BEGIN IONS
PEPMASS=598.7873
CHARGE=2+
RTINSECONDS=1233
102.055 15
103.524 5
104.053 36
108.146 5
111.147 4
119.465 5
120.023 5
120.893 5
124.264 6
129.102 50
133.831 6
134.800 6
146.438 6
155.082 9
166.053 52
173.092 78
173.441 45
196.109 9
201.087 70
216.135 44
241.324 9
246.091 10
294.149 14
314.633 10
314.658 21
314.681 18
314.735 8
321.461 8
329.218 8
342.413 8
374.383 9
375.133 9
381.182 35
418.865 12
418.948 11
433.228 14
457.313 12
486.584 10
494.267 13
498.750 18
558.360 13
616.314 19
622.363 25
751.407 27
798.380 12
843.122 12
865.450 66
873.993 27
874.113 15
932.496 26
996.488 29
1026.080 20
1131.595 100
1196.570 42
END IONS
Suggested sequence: AEMNEKLSKM[Oxidation] - 99%
Modifications: oxidation on M10
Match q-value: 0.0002
Organism: Homo sapiens
Stretches of unproven order: A1-E2
Annotation:
imm E: 102.055
imm M: 104.053
y1: 166.053
a2: 173.092
b2: 201.087
int SK: 216.135
int MN: 246.091
y2: 294.149
int KLS: 329.218
int EMN: 375.133
y3: 381.182
y7^2: 433.228
int KLSK: 457.313
y4: 494.267
y8^2: 498.750
y5-CH4SO: 558.360
y5: 622.363
y6: 751.407
b7-H2O: 798.380
y7: 865.450
y8-CH4SO: 932.496
y8: 996.488
precursor: 1196.570

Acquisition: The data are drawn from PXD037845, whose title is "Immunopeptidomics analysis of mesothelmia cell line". The sample derives from Homo sapiens. HLA class I immunopeptidome of a patient-derived epithelioid mesothelioma cell line, explored to find candidate tumor antigens (cancer testis antigens, endogenous retrovirus-derived and modified peptides) for vaccines. HLA-I peptides were immunoprecipitated from one cell line and fractionated into 10 pooled RP-HPLC fractions, each analysed by LC-MS/MS. Digestion: none; peptides measured without protease treatment. The measurements were made on Orbitrap Fusion.